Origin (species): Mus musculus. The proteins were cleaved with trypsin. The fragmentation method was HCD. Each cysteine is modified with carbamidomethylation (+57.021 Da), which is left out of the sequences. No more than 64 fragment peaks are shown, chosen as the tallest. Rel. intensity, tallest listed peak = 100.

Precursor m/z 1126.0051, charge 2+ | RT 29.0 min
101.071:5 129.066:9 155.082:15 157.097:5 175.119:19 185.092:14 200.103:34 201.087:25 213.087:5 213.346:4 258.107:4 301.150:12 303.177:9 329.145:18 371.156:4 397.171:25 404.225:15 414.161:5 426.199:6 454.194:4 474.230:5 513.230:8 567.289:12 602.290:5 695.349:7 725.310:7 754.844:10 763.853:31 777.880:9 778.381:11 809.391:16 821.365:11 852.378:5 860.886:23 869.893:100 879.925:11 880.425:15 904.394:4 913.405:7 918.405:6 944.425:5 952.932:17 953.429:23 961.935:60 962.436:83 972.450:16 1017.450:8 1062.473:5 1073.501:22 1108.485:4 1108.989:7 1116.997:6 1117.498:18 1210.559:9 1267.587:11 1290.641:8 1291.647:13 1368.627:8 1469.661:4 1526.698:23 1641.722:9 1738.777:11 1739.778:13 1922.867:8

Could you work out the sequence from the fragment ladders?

The precursor m/z of 1126.0051 at charge 2+ translates to a neutral mass of 2249.996 Da.

From the C-terminus, the y series, with water plus one proton (19.018) as its origin:
y1 175.119: +156.101 = R
y2 303.177: +128.058 = Q
y3 404.225: +101.048 = T
y4 567.289: +163.064 = Y
y5 695.349: +128.060 = Q
y6 809.391: +114.042 = N
y7 972.450: +163.059 = Y
y8 1073.501: +101.051 = T
y9 1210.559: +137.058 = H
y10 1267.587: +57.028 = G
y11 1368.627: +101.040 = T
y13 1526.698: +158.071 = possibly A + S, or G + T
y14 1641.722: +115.024 = D
y15 1738.777: +97.055 = P
y17 1922.867: +184.090 = possibly P + S
Remaining mass between the last y ion and MH+: 328.14 = unidentified residues

b ions read from the N-terminal end; the starting point is a proton (1.007):
b ion 129.066: +128.059 = possibly Q, or A + G
b ion 200.103: +71.037 = A
b ion 329.145: +129.042 = E
b ion 426.199: +97.054 = P
b ion 513.230: +87.031 = S
b ion 725.310: +212.080 = possibly D + P

These singly charged ions give only part of the sequence: [gap 128.059]AEPSPD[gap 158.071]TGHTYNQYTQR.

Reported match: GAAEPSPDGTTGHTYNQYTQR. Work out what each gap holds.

128.059: GA, 128.059 by calculation
158.071: GT, 158.069 by calculation
Peptide mass: 2249.994 Da (calculated).

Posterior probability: 99%
Fragment matches:
a2	101.071
b2	129.066
internal PS-28	157.097
y1	175.119
internal PS	185.092
b3	200.103
internal AE	201.087
internal PD	213.087
a4	301.150
y2	303.177
b4	329.145
internal PDGT	371.156
internal PSPD	397.171
y3	404.225
b5	426.199
internal PSPDG	454.194
b6	513.230
y4	567.289
y5	695.349
b8	725.310
y13-18^2	754.844
y13^2	763.853
y6	809.391
y14^2	821.365
y15-18^2	860.886
y15^2	869.893
y16^2	913.405
y17-18^2	952.932
y17-17^2	953.429
y17^2	961.935
y17^2 M+1	962.436
y7	972.450
y18-18^2	1017.450
y8	1073.501
parent-18^2	1116.997
parent-17^2	1117.498
y9	1210.559
y10	1267.587
y11	1368.627
y13	1526.698
y14	1641.722
y15	1738.777
y15 M+1	1739.778
y17	1922.867